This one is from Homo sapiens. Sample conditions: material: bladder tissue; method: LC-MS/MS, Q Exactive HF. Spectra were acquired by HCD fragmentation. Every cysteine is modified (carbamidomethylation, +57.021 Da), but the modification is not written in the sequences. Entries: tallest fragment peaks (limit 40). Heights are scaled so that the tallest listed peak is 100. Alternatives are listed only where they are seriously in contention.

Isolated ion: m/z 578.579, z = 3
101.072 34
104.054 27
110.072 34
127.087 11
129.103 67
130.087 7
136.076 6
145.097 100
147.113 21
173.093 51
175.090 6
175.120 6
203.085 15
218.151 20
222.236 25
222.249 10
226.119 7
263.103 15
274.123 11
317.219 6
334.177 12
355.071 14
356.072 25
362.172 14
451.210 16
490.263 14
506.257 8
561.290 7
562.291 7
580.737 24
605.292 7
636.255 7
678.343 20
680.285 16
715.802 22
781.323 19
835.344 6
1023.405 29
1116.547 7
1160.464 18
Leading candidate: TAMAAQHGMDDDGTGQK
Estimated confidence: 99%
Modifications: none
Monoisotopic mass: 1732.7145 Da
Bond coverage: 9 of 16
Protein's organism: Homo sapiens
Order taken from the database: T1-A2, A5-Q6, G8-M9, G13-Q16
Ion assignments: 101.072 is immonium Q | 104.054 is immonium M | 110.072 is immonium H | 129.103 is y1-H2O | 130.087 is y1-NH3 | 145.097 is a2 | 147.113 is y1 | 173.093 is b2 | 175.090 is int AM-CO | 203.085 is int AM | 274.123 is int AMA | 490.263 is y5 | 580.737 is y11++ | 605.292 is y6 | 636.255 is y12-NH3++ | 680.285 is y13++ | 715.802 is y14++ | 781.323 is y15++ | 835.344 is y8 | 1023.405 is y10 | 1160.464 is y11